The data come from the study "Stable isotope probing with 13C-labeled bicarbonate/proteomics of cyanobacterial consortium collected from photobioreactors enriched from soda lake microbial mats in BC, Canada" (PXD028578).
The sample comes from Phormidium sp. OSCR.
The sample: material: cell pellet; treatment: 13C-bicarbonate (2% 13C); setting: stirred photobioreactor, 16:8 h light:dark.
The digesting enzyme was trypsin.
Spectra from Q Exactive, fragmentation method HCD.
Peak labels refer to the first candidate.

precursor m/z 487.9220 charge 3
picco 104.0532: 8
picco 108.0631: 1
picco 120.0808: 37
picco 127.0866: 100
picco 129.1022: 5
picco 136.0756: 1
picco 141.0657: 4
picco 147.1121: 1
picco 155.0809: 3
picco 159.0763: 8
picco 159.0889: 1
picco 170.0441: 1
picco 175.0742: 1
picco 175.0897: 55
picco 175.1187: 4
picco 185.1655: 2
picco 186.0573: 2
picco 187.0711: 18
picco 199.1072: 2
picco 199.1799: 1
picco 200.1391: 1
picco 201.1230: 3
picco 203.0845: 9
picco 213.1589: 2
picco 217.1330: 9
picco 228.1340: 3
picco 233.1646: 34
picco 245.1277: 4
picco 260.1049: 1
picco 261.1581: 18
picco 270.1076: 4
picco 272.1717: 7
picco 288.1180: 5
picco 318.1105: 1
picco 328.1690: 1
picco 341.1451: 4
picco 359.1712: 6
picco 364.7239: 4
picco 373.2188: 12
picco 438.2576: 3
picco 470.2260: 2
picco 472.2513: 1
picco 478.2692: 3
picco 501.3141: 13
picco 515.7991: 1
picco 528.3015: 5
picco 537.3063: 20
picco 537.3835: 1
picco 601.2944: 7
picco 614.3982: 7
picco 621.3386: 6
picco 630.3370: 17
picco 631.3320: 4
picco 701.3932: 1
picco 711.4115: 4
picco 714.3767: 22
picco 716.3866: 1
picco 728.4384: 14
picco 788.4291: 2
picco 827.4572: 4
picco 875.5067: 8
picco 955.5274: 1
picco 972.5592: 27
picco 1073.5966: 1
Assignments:
ion	m/z
imm(M)	104.05
imm(F)	120.08
internal GE-CO	159.08
a2	175.09
y1	175.12
internal GE	187.07
internal TP	199.11
internal NL-CO	200.14
b2	203.08
internal PF-CO	217.13
internal NL	228.13
internal PF	245.13
b3	260.10
internal GET-H2O	270.11
y2	272.17
internal GET	288.12
internal MGE	318.11
internal PFN	359.17
y6(2+)	364.72
y3	373.22
y7(2+)	438.26
internal PFNL	472.25
y8-NH3(2+)	478.27
y4	501.31
y9-H2O(2+)	528.30
y9(2+)	537.31
y5	614.40
y11-H2O(2+)	621.34
y11(2+)	630.34
internal PFNLKT	701.39
y6-NH3	711.41
y6	728.44
y7	875.51
y8-NH3	955.53
y8	972.56
y9	1073.60
Peptide candidates:
* AMGETPFNLKTPR (0.99)
Formula: C64H104N18O19S
Precursor mass error: -0.3 ppm
Matched intensity: 59%
Observed mass: 1460.744 Da